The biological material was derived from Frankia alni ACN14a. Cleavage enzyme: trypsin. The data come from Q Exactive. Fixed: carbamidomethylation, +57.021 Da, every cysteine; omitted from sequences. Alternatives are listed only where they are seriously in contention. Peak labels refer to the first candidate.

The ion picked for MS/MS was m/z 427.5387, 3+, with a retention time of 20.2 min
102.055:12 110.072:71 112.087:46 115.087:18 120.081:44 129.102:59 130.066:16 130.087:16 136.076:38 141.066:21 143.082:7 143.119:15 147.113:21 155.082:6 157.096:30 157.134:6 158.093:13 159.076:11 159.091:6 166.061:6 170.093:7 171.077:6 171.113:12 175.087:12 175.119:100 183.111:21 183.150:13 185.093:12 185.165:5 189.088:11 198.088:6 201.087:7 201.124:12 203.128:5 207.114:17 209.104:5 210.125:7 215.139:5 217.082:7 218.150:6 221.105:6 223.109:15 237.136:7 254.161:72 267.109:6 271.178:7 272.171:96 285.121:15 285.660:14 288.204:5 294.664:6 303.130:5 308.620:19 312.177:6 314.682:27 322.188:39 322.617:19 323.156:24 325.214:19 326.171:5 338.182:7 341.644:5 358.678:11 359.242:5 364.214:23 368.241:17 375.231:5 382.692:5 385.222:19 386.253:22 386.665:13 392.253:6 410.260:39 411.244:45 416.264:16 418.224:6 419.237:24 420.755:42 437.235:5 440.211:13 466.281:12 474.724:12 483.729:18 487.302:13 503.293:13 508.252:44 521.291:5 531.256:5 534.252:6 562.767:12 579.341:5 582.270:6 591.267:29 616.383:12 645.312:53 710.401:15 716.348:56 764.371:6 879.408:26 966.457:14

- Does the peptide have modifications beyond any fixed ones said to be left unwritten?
  Nope.

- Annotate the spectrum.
  175.119 [y1 +R]; 322.188 [y2 +F]; 508.252 [y4 +GE]; 645.312 [y5 +H]; 323.156 [y5 2+]; 716.348 [y6 +A]; 358.678 [y6 2+]; 879.408 [y7 +Y]; 440.211 [y7 2+]; 966.457 [y8 +S]; 483.729 [y8 2+]; 534.252 [y9 2+ +T]; 562.767 [y10 2+ +G]; 591.267 [y11 2+ +G]; 157.096 [b2 +VG]; 158.093 [y1-NH3]; 474.724 [y8-H2O 2+]; 582.270 [y11-H2O 2+]; 129.102 [a2]; 303.130 [int. GGTS]; 102.055 [immonium E]; 110.072 [immonium H]; 112.087 [immonium R-NH3]; 120.081 [immonium F]; 136.076 [immonium Y]

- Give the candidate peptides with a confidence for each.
    VGGTSYAHGEFR	0.99

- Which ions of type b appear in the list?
  b2.

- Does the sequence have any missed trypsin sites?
  No missed sites.